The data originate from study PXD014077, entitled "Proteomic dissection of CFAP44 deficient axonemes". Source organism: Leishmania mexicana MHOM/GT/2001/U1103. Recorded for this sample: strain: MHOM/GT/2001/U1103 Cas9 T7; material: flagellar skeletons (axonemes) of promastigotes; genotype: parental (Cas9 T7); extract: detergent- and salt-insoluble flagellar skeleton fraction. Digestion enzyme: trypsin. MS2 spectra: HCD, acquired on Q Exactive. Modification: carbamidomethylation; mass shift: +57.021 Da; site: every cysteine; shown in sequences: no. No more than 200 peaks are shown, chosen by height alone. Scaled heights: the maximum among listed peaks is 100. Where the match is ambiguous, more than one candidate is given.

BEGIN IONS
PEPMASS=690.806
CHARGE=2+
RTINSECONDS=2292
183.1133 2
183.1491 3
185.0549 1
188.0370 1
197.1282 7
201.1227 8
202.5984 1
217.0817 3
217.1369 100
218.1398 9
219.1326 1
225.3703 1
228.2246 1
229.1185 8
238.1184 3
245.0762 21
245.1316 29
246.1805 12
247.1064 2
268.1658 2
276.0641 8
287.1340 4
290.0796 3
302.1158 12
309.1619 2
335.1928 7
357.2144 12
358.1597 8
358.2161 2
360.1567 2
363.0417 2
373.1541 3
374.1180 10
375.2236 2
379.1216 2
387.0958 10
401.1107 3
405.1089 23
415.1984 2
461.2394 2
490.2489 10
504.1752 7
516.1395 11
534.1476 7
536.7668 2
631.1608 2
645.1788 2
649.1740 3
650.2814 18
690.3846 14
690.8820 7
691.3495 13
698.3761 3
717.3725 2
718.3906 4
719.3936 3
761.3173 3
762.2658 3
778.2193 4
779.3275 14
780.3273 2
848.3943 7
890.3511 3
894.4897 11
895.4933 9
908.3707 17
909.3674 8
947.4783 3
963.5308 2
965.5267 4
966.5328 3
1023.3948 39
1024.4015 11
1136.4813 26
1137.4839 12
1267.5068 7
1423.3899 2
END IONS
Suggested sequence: LMLDEECDEVK
Match confidence: confident
Not ruled out: none
Calculated monoisotopic mass: 1379.5949 Da
Matched intensity: 71%
Bonds covered: 9 of 10
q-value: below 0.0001
Source protein: Cilia- and flagella-associated protein 45 (LMXM_10_1150, E9ANC5)
Location: 119-129
Measured neutral mass: 1379.597 Da
Stretches of unproven order: V10-K11
What each peak is:
a2	217.14
y8	1023.39
b2	245.13
y9	1136.48
int ECD	405.11
int DE	245.08
y5	650.28
y7	908.37
y6	779.33
y3-H2O	357.21
y9 isotope	1137.48
y2	246.18
y8 isotope	1024.40
int ECD-H2O	387.10
y4	490.25
int DEE	374.12
a2 isotope	218.14
int LD	229.12
int LDE	358.16
int LD-CO	201.12
y7 isotope	909.37
int CD	276.06
int DEEC	534.15
y10	1267.51
int CDEV	504.18
y7-H2O	890.35
int DE-CO	217.08
int EC	290.08
y6-H2O	761.32
y3	375.22
int MLD	360.16
y6 isotope	780.33
y3-H2O isotope	358.22
Probable co-eluting peptide: LPGM[Oxidation]APVTYVSTK (2+), giving b3 268.17, y3 335.19, b4 415.20, y6 698.38, y8 894.49, y9 965.53